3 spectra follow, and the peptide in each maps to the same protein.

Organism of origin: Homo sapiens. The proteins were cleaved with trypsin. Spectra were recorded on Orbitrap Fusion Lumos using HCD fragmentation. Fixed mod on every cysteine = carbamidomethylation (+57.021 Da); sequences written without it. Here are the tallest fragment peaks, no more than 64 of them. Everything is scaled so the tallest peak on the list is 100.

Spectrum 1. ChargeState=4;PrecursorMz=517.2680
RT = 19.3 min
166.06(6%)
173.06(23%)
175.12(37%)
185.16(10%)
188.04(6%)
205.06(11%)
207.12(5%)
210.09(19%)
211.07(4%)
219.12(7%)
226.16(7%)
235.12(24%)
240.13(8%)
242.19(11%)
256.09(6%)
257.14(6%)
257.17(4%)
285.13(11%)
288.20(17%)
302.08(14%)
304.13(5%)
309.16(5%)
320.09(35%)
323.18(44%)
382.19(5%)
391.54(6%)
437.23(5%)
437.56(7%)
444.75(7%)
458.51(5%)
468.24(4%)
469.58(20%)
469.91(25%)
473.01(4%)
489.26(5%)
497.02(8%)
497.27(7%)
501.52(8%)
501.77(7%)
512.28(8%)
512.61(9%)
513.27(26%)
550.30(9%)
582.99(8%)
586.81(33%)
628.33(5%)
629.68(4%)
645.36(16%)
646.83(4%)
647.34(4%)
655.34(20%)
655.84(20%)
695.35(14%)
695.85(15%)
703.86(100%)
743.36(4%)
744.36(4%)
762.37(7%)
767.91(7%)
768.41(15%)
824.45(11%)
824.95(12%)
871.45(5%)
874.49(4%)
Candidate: N(deam)GM(ox)VLKPHFHKDWQRR
Confidence: near certain
Could also be: nothing close
Identified fragments: {"b2": 173.06, "y1": 175.12, "int(GM(ox))": 205.06, "int(PH-CO)": 207.12, "int(KP)": 226.16, "int(PH)": 235.12, "int(LK)": 242.19, "b3-CH4SO": 256.09, "int(HF-CO)": 257.14, "int(HF)": 285.13, "b3-H2O": 302.08, "int(GM(ox)V)": 304.13, "b3": 320.09, "y4 2+": 323.18, "int(PHF)": 382.19, "y8 3+": 391.54, "y9 3+": 437.23, "y9 3+ 13C": 437.56, "y6 2+": 444.75, "b5-CH4SO": 468.24, "y10 3+": 469.58, "y10 3+ 13C": 469.91, "y11 3+": 512.28, "y11 3+ 13C": 512.61, "y7 2+": 513.27, "y13 3+": 582.99, "y8 2+": 586.81, "y4-NH3": 628.33, "y4": 645.36, "y9-NH3 2+": 646.83, "int(PHFHK)": 647.34, "y9 2+": 655.34, "y9 2+ 13C": 655.84, "y10-NH3 2+": 695.35, "y10-NH3 2+ 13C": 695.85, "y10 2+": 703.86, "y5-NH3": 743.36, "int(PHFHKD)": 762.37, "y11 2+": 767.91, "y12 2+": 824.45, "y12 2+ 13C": 824.95, "y6-NH3": 871.45}

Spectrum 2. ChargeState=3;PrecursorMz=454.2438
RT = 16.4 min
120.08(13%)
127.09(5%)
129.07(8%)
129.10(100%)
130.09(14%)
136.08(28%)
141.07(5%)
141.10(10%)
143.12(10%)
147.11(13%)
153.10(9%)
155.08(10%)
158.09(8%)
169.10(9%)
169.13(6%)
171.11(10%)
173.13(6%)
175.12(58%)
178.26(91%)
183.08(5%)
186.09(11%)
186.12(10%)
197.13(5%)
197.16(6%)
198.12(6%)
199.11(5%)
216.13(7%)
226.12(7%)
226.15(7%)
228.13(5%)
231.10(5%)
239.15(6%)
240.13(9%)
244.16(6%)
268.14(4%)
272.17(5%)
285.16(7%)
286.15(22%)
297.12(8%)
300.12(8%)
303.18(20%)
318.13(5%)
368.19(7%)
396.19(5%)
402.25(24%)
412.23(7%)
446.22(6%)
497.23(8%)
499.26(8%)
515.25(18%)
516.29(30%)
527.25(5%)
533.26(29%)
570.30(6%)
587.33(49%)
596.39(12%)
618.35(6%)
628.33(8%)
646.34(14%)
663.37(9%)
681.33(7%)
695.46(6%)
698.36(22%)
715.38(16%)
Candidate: KSTESLQANVQR
Confidence: near certain
Could also be: nothing close
Identified fragments: {"y1-NH3": 158.09, "y1": 175.12, "b2-H2O": 198.12, "b2-NH3": 199.11, "b2": 216.13, "int(ANV)": 285.16, "y2-NH3": 286.15, "int(STE-H2O)": 300.12, "y2": 303.18, "int(STE)": 318.13, "y3": 402.25, "b4": 446.22, "y4-NH3": 499.26, "b5-H2O": 515.25, "y4": 516.29, "b5": 533.26, "y5-NH3": 570.30, "y5": 587.33, "a6": 618.35, "b6-H2O": 628.33, "b6": 646.34, "y6-NH3": 698.36, "y6": 715.38}

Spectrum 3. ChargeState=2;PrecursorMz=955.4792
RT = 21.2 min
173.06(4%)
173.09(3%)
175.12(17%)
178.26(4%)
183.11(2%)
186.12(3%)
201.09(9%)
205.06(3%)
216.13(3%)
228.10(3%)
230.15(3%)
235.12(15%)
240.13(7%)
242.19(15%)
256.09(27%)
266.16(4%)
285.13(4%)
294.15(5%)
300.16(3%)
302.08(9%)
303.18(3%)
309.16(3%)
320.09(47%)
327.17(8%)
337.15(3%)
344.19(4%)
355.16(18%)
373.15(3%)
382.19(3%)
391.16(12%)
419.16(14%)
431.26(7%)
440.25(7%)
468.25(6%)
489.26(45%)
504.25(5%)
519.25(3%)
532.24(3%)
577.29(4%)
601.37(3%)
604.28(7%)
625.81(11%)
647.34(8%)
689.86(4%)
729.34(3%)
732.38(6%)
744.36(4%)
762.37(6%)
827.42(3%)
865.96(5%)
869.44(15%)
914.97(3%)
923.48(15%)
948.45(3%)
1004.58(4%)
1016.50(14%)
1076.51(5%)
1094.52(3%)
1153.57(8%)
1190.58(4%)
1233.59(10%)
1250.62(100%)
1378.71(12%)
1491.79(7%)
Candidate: N(deam)GM(ox)VLKPHFHKDWQR
Confidence: near certain
Could also be: nothing close
Identified fragments: {"b2": 173.06, "y1": 175.12, "int(GM(ox))": 205.06, "int(PH)": 235.12, "int(LK)": 242.19, "b3-CH4SO": 256.09, "int(HK)": 266.16, "int(HF)": 285.13, "b3-H2O": 302.08, "y2": 303.18, "b3": 320.09, "b4-CH4SO": 355.16, "int(PHF)": 382.19, "a4": 391.16, "b4": 419.16, "b5-CH4SO": 468.25, "y3": 489.26, "a5": 504.25, "int(PHFH)": 519.25, "b5": 532.24, "y8 2+": 577.29, "y4": 604.28, "y9 2+": 625.81, "int(PHFHK)": 647.34, "y10 2+": 689.86, "y5": 732.38, "int(PHFHKD)": 762.37, "y6": 869.44, "precursor-CH4SO 2+": 923.48, "y7": 1016.50, "y8": 1153.57, "y9-NH3": 1233.59, "y9": 1250.62, "y10": 1378.71, "y11": 1491.79}

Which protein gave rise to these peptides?
Large ribosomal subunit protein eL13 (RPL13, P26373).

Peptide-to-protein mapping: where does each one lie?
NGMVLKPHFHKDWQR (6-20), NGMVLKPHFHKDWQRR (6-21), KSTESLQANVQR (105-116).

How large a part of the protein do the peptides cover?
13% of the sequence (28 out of 211 residues).